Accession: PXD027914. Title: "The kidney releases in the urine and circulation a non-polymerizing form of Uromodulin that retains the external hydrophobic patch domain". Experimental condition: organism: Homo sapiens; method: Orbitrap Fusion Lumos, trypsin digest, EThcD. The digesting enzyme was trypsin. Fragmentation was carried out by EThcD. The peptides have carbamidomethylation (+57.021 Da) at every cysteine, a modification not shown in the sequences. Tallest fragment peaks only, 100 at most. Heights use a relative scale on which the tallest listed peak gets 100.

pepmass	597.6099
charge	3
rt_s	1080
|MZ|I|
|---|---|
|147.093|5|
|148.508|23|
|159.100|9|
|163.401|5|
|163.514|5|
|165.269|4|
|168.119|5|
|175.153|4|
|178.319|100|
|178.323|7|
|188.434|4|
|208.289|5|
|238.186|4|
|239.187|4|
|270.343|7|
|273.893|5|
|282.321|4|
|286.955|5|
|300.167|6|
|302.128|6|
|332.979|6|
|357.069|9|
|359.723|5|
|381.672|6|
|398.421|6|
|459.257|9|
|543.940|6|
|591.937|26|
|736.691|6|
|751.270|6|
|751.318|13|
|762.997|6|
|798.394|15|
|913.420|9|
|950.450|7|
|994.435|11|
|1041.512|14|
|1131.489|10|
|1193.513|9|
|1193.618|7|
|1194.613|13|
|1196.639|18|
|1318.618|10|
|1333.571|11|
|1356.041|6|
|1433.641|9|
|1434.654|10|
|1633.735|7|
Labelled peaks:
159.100,z1 +R
751.318,z6
994.435,z8 +DK
1131.489,z9 +H
1333.571,z11 +AM
459.257,c4
798.394,c7 +AMH
913.420,c8 +D
1041.512,c9 +K
1318.618,c11 +NY
1433.641,c12 +D
1633.735,c14 +EA
591.937,prec-NH3 3+
1434.654,c12 13C
Rank 1: QAEIAMHDKNYDEAR (0.50); else QAELAMHDKNYDEAR (0.50)
Precursor neutral mass: 1789.808 Da